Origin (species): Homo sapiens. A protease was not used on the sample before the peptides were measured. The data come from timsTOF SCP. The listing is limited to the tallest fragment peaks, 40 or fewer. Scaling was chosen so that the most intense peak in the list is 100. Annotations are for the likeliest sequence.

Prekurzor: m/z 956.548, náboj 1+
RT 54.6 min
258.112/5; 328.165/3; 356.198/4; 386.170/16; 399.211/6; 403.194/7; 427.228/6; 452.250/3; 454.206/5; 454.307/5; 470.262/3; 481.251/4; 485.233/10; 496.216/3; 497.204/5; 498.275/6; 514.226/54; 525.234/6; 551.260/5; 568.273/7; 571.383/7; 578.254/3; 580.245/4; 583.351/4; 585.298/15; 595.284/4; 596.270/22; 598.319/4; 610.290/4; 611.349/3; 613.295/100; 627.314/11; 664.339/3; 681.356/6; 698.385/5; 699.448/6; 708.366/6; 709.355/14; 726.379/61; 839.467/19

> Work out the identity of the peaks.
y5 571.383; y6 +Q 699.448; b3 +DAA 258.112; b4 +Q 386.170; b5 +Q 514.226; b6 +V 613.295; b7 +I 726.379; b8 +L 839.467; b5-H2O 496.216; b5-NH3 497.204; b6-H2O 595.284; b6-NH3 596.270; b7-H2O 708.366; b7-NH3 709.355; a6 585.298; a7 698.385; int AQQ 328.165; int QQV 356.198; int AQQV 427.228; int QVIL 454.307

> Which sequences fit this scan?
DAAQQVILV
Estimated confidence: almost certain

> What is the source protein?
Fibronectin type III domain-containing protein 3B (FNDC3B, Q53EP0), residues 33 to 41.

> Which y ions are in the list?
y5 and y6.